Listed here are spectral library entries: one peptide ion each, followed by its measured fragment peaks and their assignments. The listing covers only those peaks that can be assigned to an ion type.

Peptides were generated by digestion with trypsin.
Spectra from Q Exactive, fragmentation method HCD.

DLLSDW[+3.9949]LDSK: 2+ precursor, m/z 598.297
967.475;32 y8,
949.459;2 y8-H2O,
854.391;47 y7,
836.380;5 y7-H2O,
767.356;13 y6,
652.333;9 y5,
506.229;2 int. LSDW[+3.9949],
462.251;6 y4,
393.141;7 int. SDW[+3.9949],
349.173;11 y3,
342.204;5 b3,
234.146;12 y2,
229.119;43 b2,
227.176;3 int. LL,
201.124;100 a2,
199.180;6 int. LL-CO,
159.092;2 imm W,
147.113;10 y1,
130.087;7 y1-NH3,
129.103;16 y1-H2O
Probability correct: 90%

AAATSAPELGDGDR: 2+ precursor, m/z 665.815
1117.514;10 y11,
1016.465;27 y10,
929.431;20 y9,
858.396;100 y8,
840.382;3 y8-H2O,
632.299;9 y6,
621.294;2 y13-H2O²⁺,
552.279;3 b7-H2O,
519.219;8 y5,
473.239;3 b6,
455.225;6 b6-H2O,
429.703;15 y8²⁺,
402.199;5 b5,
384.188;17 b5-H2O,
347.167;13 y3,
315.168;9 b4,
214.119;11 b3,
175.119;14 y1,
173.092;7 int. AT,
169.097;9 int. AP,
143.082;20 b2,
141.102;2 int. AP-CO,
115.087;8 a2,
102.055;5 imm E
Probability correct: 99%

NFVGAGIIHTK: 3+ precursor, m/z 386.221
796.469;31 y8,
739.447;9 y7,
668.410;44 y6,
611.388;7 y5,
498.304;32 y4,
480.297;7 y4-H2O,
421.257;6 int. GIIH,
398.738;20 y8²⁺,
370.229;11 y7²⁺,
367.209;12 y3-H2O,
334.708;22 y6²⁺,
262.118;14 b2,
251.152;18 int. IH,
248.162;13 y2,
239.115;9 int. HT,
234.124;63 a2,
186.088;8 int. GAG,
157.097;19 int. VG,
147.113;28 y1,
130.087;17 y1-NH3,
129.103;31 y1-H2O,
129.066;19 int. GA,
120.081;100 imm F,
110.072;53 imm H,
101.071;27 int. GA-CO
Probability correct: 99%